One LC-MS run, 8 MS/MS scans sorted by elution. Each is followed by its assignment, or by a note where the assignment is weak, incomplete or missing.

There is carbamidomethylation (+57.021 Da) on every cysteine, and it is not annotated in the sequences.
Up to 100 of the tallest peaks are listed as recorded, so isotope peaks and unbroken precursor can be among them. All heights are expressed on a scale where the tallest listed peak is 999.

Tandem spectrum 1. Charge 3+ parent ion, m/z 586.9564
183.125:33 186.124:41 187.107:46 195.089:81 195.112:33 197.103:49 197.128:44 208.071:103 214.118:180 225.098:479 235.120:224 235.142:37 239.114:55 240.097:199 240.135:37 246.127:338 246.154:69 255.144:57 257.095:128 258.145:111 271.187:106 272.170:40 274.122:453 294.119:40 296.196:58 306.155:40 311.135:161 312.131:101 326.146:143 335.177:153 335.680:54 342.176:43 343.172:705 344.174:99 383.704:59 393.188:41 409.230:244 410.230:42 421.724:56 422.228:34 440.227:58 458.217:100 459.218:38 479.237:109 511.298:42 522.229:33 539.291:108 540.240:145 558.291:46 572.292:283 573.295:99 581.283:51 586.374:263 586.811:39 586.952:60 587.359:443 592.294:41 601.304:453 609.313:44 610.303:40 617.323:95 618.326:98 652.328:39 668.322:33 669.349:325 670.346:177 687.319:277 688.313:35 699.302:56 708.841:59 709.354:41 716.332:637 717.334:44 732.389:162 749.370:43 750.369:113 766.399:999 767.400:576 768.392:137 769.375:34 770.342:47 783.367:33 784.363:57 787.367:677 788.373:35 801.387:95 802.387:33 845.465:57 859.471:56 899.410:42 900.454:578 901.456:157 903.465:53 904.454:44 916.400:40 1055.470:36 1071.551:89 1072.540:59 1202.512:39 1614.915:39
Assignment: SHSVEFPAHPPPHYR selected as M+1
How sure: confident, 99%
PTMs: none; Theoretical neutral mass: 1756.8434 Da; Protein match: Soluble NSF attachment protein, SNAP family protein (LMXM_02_0310, E9AJJ4); Species: Leishmania mexicana
Identified fragments:
572.292 y4
669.349 y5 +P
335.177 y5^2+
766.399 y6 +P
383.704 y6^2+
903.465 y7 +H
1071.551 y9 +PA
225.098 b2 +SH
312.131 b3 +S
540.240 b5 +VE
687.319 b6 +F
784.363 b7 +P
458.217 y3-17
652.328 y5-17
749.370 y6-17
479.237 y8-17^2+
601.304 y10-17^2+
294.119 b3-18
393.188 b4-18
522.229 b5-18
783.367 b14-18^2+
197.103 a2
306.155 internal PAH
335.680 y5^2+ 13C
459.218 y3-17 13C
573.295 y4 13C
670.346 y5 13C
750.369 y6-17 13C
767.400 y6 13C

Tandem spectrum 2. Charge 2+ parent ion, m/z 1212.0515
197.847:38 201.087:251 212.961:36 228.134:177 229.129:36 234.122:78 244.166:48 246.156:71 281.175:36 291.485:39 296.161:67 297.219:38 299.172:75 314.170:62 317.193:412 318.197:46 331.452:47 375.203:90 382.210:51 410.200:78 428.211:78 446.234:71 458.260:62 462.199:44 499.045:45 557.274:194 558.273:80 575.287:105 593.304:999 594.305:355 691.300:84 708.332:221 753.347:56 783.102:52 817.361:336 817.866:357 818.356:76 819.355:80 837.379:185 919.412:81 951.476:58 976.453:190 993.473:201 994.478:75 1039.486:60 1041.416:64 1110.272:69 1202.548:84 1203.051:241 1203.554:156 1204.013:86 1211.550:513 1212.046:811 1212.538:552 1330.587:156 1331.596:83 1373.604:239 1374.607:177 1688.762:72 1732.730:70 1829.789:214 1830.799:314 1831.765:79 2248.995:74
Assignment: EALNFVDENPNADREDFEAAR selected as M+1
How sure: confident, 99%
PTMs: none; Theoretical neutral mass: 2421.0833 Da; Protein match: Glucose-regulated protein 78 (LMXM_28_1200, E9AZT9); Species: Leishmania mexicana
Identified fragments:
246.156 y2 +AR
317.193 y3 +A
446.234 y4 +E
593.304 y5 +F
708.332 y6 +D
837.379 y7 +E
993.473 y8 +R
817.361 y14^2+
201.087 b2 +EA
314.170 b3 +L
428.211 b4 +N
575.287 b5 +F
1829.789 b16
229.129 y2-17
691.300 y6-17
819.355 y7-18
976.453 y8-17
1373.604 y12-17
1830.799 y16-17
296.161 b3-18
410.200 b4-18
557.274 b5-18
1202.548 prec-18^2+
1211.550 prec^2+
228.134 internal LN
299.172 internal ALN
375.203 internal LNF
318.197 y3 13C
558.273 b5-18 13C
594.305 y5 13C
817.866 y14^2+ 13C
994.478 y8 13C
1203.051 prec-18^2+ 13C
1203.554 prec-18^2+ 13C2
1212.046 prec^2+ 13C
1212.538 prec^2+ 13C2
1374.607 y12-17 13C

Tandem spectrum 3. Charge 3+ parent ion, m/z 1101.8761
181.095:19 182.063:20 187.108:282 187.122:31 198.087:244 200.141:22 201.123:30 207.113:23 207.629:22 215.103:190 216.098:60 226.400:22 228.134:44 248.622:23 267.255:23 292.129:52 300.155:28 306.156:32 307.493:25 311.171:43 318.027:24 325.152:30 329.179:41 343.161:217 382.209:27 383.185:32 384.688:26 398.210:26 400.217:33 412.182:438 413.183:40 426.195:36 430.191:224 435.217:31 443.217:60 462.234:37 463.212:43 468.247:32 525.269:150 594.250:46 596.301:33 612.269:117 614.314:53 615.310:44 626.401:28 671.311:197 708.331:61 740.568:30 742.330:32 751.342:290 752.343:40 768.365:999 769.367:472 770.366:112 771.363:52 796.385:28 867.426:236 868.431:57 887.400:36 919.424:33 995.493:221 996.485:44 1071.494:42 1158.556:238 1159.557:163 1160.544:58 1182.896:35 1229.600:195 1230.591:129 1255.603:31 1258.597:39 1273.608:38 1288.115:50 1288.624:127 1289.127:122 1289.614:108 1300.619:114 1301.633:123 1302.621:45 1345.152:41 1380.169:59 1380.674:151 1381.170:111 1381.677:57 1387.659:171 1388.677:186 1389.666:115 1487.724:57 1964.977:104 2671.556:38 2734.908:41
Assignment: DVQSIALPENRDFQTTVSAAYQVPPMHMR selected as M+2
How sure: tentative, 60%
Other contenders: DVQSIALPEN(+0.98)RDFQTTVSAAYQVPPMHMR selected as M+1 (doubtful, 25%); DVQSIALPENRDFQ(+0.98)TTVSAAYQVPPMHMR selected as M+1 (doubtful, 10%)
Either deamidation, or the instrument picked a heavier isotope.
Protein match: STOP axonemal protein (LMXM_24_1980, E9AX44); Species: Leishmania mexicana
Identified fragments (top candidate):
306.156 y2 +MR
443.217 y3 +H
671.311 y5 +PM
768.365 y6 +P
384.688 y6^2+
867.426 y7 +V
995.493 y8 +Q
1158.556 y9 +Y
1229.600 y10 +A
1300.619 y11 +A
1387.659 y12 +S
1288.115 y22^2+
1380.169 y24^2+ +AL
215.103 b2 +DV
343.161 b3 +Q
430.191 b4 +S
614.314 b6 +IA
426.195 y3-17
751.342 y6-17
325.152 b3-18
412.182 b4-18
525.269 b5-18
596.301 b6-18
187.108 a2
198.087 internal QS-18
200.141 internal VQ-28
201.123 internal SI
216.098 internal QS
228.134 internal VQ
292.129 internal YQ
311.171 internal QSI-18
329.179 internal QSI
400.217 internal QSIA
462.234 internal AYQV
463.212 internal PPMH
594.250 internal PPMHM
612.269 internal PENRD
413.183 b4-18 13C
752.343 y6-17 13C
769.367 y6 13C
770.366 y6 13C2
771.363 y6 13C3
868.431 y7 13C
1159.557 y9 13C
1288.624 y22^2+ 13C
1289.127 y22^2+ 13C2
1301.633 y11 13C
1380.674 y24^2+ 13C
1381.170 y24^2+ 13C2
1381.677 y24^2+ 13C3

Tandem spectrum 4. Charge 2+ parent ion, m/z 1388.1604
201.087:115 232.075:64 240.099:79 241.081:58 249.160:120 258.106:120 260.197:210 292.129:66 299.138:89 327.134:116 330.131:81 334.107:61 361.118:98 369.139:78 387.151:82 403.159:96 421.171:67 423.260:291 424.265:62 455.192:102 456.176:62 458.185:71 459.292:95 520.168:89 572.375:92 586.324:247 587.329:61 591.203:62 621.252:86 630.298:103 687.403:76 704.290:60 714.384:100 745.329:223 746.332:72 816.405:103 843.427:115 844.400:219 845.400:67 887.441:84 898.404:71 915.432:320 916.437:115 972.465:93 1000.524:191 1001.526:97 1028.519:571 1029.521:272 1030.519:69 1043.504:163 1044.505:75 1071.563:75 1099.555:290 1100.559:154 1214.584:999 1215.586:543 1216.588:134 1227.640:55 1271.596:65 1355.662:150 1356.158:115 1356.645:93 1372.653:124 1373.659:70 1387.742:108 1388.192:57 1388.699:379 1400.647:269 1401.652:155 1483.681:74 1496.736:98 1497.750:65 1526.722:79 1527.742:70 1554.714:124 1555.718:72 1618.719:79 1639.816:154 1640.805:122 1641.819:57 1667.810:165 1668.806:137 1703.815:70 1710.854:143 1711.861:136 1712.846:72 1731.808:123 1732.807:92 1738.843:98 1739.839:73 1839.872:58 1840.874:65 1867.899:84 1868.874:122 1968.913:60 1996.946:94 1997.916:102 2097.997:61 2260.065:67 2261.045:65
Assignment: ACEIRDVAIADGEM(+15.99)AIAEEQYYIK selected as M+1
How sure: confident, 99%
PTMs: oxidation on M14; Theoretical neutral mass: 2773.2939 Da; Protein match: Paraflagellar rod protein 2C (LMXM_16_1430, E9AQV6); Species: Leishmania mexicana
Identified fragments:
260.197 y2 +IK
423.260 y3 +Y
586.324 y4 +Y
714.384 y5 +Q
843.427 y6 +E
972.465 y7 +E
1043.504 y8 +A
232.075 b2 +AC
361.118 b3 +E
630.298 b5 +IR
745.329 b6 +D
844.400 b7 +V
915.432 b8 +A
1028.519 b9 +I
1099.555 b10 +A
1214.584 b11 +D
1271.596 b12 +G
1400.647 b13 +E
1618.719 b15 +M(+15.99)A
1731.808 b16 +I
1496.736 y13-64
898.404 b8-17
1483.681 b14-64
1554.714 b15-64
1667.810 b16-64
1738.843 b17-64
816.405 a7
887.441 a8
1000.524 a9
1071.563 a10
1372.653 a13
1703.815 a16
1355.662 prec-64^2+
201.087 internal AE
240.099 internal EQ-18
258.106 internal EQ
292.129 internal QY
299.138 internal YY-28
327.134 internal YY
330.131 internal AEE
334.107 internal GEM(+15.99)
369.139 internal EEQ-18
387.151 internal EEQ
403.159 internal EQY-18
421.171 internal EQY
455.192 internal QYY
458.185 internal AEEQ
424.265 y3 13C
587.329 y4 13C
746.332 b6 13C
845.400 b7 13C
916.437 b8 13C
1001.526 a9 13C
1029.521 b9 13C
1030.519 b9 13C2
1044.505 y8 13C
1100.559 b10 13C
1215.586 b11 13C
1216.588 b11 13C2
1356.158 prec-64^2+ 13C
1373.659 a13 13C
1401.652 b13 13C
1497.750 y13-64 13C
1555.718 b15-64 13C
1668.806 b16-64 13C
1732.807 b16 13C
1739.839 b17-64 13C

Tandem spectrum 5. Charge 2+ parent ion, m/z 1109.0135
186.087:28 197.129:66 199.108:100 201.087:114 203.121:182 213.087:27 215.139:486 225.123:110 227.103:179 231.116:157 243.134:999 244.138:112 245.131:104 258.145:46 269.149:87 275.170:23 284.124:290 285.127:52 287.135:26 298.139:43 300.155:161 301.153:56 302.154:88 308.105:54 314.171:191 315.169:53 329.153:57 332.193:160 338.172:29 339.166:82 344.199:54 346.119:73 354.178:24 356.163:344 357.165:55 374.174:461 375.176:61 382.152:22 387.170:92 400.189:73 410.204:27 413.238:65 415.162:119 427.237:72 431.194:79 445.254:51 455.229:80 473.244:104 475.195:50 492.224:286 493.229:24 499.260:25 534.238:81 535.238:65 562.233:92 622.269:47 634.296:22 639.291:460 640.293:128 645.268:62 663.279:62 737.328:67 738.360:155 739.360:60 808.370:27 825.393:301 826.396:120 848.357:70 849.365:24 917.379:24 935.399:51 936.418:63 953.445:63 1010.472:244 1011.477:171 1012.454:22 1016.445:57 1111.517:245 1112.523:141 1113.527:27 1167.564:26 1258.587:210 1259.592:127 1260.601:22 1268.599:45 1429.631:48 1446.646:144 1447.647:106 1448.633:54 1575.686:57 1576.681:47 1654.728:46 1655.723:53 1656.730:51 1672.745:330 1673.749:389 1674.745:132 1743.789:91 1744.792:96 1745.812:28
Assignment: ELMVAPEGMFTGQSVFCGQK selected as M+1
How sure: confident, 99%
PTMs: only the fixed ones; Theoretical neutral mass: 2215.0112 Da; Protein match: Putative 60S ribosomal protein L2 (LMXM_31_3900, E9B3G8); Species: Leishmania mexicana
Identified fragments:
275.170 y2 +QK
332.193 y3 +G
492.224 y4 +C
639.291 y5 +F
738.360 y6 +V
825.393 y7 +S
953.445 y8 +Q
1010.472 y9 +G
1111.517 y10 +T
1258.587 y11 +F
1446.646 y13 +GM
1575.686 y14 +E
1672.745 y15 +P
1743.789 y16 +A
243.134 b2 +EL
374.174 b3 +M
473.244 b4 +V
258.145 y2-17
315.169 y3-17
475.195 y4-17
622.269 y5-17
808.370 y7-17
936.418 y8-17
1429.631 y13-17
1654.728 y15-18
1655.723 y15-17
225.123 b2-18
356.163 b3-18
455.229 b4-18
215.139 a2
186.087 internal GQ
199.108 internal PE-28
203.121 internal MV-28
227.103 internal PE
231.116 internal MV
245.131 internal LM
284.124 internal PEG
287.135 internal TGQ
298.139 internal APE
302.154 internal MVA
308.105 internal FC
344.199 internal LMV
346.119 internal CGQ
415.162 internal PEGM
562.233 internal PEGMF
663.279 internal PEGMFT
244.138 b2 13C
285.127 internal PEG 13C
357.165 b3-18 13C
375.176 b3 13C
493.229 y4 13C
640.293 y5 13C
739.360 y6 13C
826.396 y7 13C
1011.477 y9 13C
1112.523 y10 13C
1113.527 y10 13C2
1259.592 y11 13C
1260.601 y11 13C2
1447.647 y13 13C
1576.681 y14 13C
1656.730 y15-17 13C
1673.749 y15 13C
1674.745 y15 13C2
1744.792 y16 13C

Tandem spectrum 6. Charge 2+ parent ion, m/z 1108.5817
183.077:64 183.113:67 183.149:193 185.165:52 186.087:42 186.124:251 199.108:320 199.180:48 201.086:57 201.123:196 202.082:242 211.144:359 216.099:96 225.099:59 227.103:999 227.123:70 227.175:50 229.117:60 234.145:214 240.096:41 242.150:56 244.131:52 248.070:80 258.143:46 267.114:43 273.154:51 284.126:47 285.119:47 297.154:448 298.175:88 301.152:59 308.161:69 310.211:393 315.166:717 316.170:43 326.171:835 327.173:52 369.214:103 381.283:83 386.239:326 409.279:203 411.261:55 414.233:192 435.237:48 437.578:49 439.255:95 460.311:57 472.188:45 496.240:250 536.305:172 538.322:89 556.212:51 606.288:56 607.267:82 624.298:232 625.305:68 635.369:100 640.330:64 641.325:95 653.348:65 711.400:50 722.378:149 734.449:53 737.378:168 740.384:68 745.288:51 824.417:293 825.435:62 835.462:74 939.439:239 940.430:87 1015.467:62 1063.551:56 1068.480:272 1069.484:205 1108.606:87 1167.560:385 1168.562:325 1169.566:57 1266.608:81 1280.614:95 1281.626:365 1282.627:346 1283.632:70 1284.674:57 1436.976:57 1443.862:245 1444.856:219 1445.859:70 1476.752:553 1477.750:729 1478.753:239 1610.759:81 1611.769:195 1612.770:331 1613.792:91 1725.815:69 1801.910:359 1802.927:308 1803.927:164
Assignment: ISNVPEVPLVVEDSIQGYEK selected as M+1
How sure: confident, 99%
PTMs: none; Theoretical neutral mass: 2214.1420 Da
Identified fragments:
496.240 y4
624.298 y5 +Q
737.378 y6 +I
824.417 y7 +S
939.439 y8 +D
1068.480 y9 +E
1167.560 y10 +V
1266.608 y11 +V
1476.752 y13 +PL
1801.910 y16 +PEV
201.123 b2 +IS
315.166 b3 +N
414.233 b4 +V
640.330 b6 +PE
258.143 y2-18
606.288 y5-18
607.267 y5-17
183.113 b2-18
297.154 b3-18
722.378 b7-17
386.239 a4
301.152 internal SNV
308.161 internal VPE-18
310.211 internal VPL
326.171 internal VPE
409.279 internal VPLV
439.255 internal EVPL
536.305 internal PEVPL
538.322 internal PLVVE
653.348 internal PLVVED
316.170 b3 13C
327.173 internal VPE 13C
625.305 y5 13C
1069.484 y9 13C
1168.562 y10 13C
1169.566 y10 13C2
1477.750 y13 13C
1478.753 y13 13C2
1802.927 y16 13C
1803.927 y16 13C2

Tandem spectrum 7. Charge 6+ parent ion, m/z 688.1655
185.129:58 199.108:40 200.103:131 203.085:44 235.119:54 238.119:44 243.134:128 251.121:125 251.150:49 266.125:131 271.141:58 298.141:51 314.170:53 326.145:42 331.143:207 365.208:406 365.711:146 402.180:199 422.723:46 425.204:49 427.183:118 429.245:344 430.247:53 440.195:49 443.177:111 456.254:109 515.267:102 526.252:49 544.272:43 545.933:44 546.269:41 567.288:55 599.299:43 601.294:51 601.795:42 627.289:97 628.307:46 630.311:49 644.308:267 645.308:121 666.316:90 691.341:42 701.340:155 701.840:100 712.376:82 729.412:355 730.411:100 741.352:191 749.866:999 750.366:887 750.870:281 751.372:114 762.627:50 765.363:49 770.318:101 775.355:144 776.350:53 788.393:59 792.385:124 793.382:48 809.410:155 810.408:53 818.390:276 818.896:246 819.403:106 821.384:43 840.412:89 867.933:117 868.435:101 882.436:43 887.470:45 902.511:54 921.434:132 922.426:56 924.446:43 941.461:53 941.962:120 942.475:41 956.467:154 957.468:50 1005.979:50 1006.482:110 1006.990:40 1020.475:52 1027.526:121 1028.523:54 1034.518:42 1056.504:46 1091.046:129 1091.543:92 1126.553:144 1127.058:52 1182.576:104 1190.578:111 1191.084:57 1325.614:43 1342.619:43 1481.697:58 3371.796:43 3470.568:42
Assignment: MAQALEMFGPTEDALHQAGIEFVHPAEEVEDGNLNRR selected as M+2
How sure: confident, 99%
PTMs: none; Theoretical neutral mass: 4120.9371 Da
Identified fragments:
729.412 y6
365.208 y6^2+
422.723 y7^2+ +D
601.294 y10^2+ +EVE
701.340 y12^2+ +AE
749.866 y13^2+ +P
818.390 y14^2+ +H
545.933 y14^3+
867.933 y15^2+ +V
941.461 y16^2+ +F
1005.979 y17^2+ +E
1091.046 y19^2+ +GI
1126.553 y20^2+ +A
1190.578 y21^2+ +Q
203.085 b2 +MA
331.143 b3 +Q
402.180 b4 +A
515.267 b5 +L
644.308 b6 +E
775.355 b7 +M
922.426 b8 +F
1056.504 b20^2+
712.376 y6-17
956.467 y8-17
1481.697 y13-17
741.352 y13-17^2+
627.289 b6-17
185.129 internal AL
199.108 internal PT
200.103 internal AQ
235.119 internal HP
243.134 internal LE
251.150 internal LH
266.125 internal HQ
271.141 internal AQA
298.141 internal PAE
314.170 internal ALE
427.183 internal PAEE
443.177 internal PTED
526.252 internal PAEEV
365.711 y6^2+ 13C
546.269 y14^3+ 13C
601.795 y10^2+ 13C
645.308 b6 13C
701.840 y12^2+ 13C
730.411 y6 13C
750.366 y13^2+ 13C
750.870 y13^2+ 13C2
751.372 y13^2+ 13C3
818.896 y14^2+ 13C
819.403 y14^2+ 13C2
868.435 y15^2+ 13C
941.962 y16^2+ 13C
957.468 y8-17 13C
1006.482 y17^2+ 13C
1006.990 y17^2+ 13C2
1091.543 y19^2+ 13C
1127.058 y20^2+ 13C
1191.084 y21^2+ 13C

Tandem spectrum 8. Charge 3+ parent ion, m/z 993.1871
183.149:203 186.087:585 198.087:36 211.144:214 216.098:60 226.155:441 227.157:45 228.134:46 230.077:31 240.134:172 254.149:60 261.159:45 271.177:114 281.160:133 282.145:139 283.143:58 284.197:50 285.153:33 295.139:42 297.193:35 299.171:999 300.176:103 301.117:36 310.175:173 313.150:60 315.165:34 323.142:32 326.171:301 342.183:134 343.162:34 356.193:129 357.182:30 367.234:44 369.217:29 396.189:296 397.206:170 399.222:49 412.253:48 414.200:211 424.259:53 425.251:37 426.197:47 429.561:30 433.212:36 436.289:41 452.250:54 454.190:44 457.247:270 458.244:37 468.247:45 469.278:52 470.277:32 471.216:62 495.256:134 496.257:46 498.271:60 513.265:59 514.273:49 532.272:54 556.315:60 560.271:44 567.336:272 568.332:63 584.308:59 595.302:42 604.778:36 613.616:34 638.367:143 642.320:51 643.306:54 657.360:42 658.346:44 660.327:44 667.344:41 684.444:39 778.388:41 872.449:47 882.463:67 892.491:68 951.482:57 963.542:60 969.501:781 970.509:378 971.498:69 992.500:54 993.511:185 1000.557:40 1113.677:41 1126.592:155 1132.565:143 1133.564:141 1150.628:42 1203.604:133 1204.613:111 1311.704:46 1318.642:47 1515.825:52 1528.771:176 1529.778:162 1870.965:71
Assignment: NAILGIDNAPKPIMPLDAYPTNTVFYK selected as M+1
How sure: fairly confident, 85%
Other contenders: NAILGIDN(+0.98)APKPIMPLDAYPTNTVFYK (doubtful, 15%)
Either deamidation, or the instrument picked a heavier isotope.
PTMs: none; Theoretical neutral mass: 2975.5467 Da; Protein match: Flagellar attachment zone protein 1 conserved domain-containing protein (LMXM_26_1960, E9AYH6); Species: Leishmania mexicana
Identified fragments (top candidate):
310.175 y2 +YK
457.247 y3 +F
556.315 y4 +V
657.360 y5 +T
872.449 y7 +TN
969.501 y8 +P
1132.565 y9 +Y
1203.604 y10 +A
1318.642 y11 +D
1528.771 y13 +PL
186.087 b2 +NA
299.171 b3 +I
412.253 b4 +L
469.278 b5 +G
882.463 b9
951.482 y8-18
281.160 b3-18
282.145 b3-17
452.250 b5-17
271.177 a3
183.149 internal PI-28
198.087 internal TN-18
211.144 internal PI
216.098 internal TN
226.155 internal PK
230.077 internal DN
284.197 internal ILG
295.139 internal PTN-18
297.193 internal APK
301.117 internal DNA
313.150 internal PTN
315.165 internal NTV
326.171 internal PLD
342.183 internal PIM
343.162 internal IDN
397.206 internal PLDA
399.222 internal LGID
414.200 internal IDNA
436.289 internal PKPI
470.277 internal KPIM
513.265 internal PTNTV
560.271 internal PLDAY
567.336 internal PKPIM
667.344 internal PIMPLD
227.157 internal PK 13C
300.176 b3 13C
514.273 internal PTNTV 13C
970.509 y8 13C
1133.564 y9 13C
1204.613 y10 13C
1529.778 y13 13C

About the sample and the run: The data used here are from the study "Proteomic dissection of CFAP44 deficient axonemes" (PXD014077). Species of origin: Leishmania mexicana MHOM/GT/2001/U1103. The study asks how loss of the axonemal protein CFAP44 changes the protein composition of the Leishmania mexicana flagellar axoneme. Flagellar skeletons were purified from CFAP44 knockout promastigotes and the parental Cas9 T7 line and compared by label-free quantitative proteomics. Promastigotes extracted with 1% octylglucoside, then 1M NaCl; flagellar skeletons purified by sucrose gradient centrifugation; FASP tryptic digestion; LC-MS/MS on Q Exactive; label-free quantitation (SINQ). Sample details: strain: MHOM/GT/2001/U1103 Cas9 T7; material: flagellar skeletons (axonemes) of promastigotes; genotype: parental (Cas9 T7); extract: detergent- and salt-insoluble flagellar skeleton fraction. Cleavage enzyme: trypsin. Note that the data were acquired on Q Exactive with HCD fragmentation.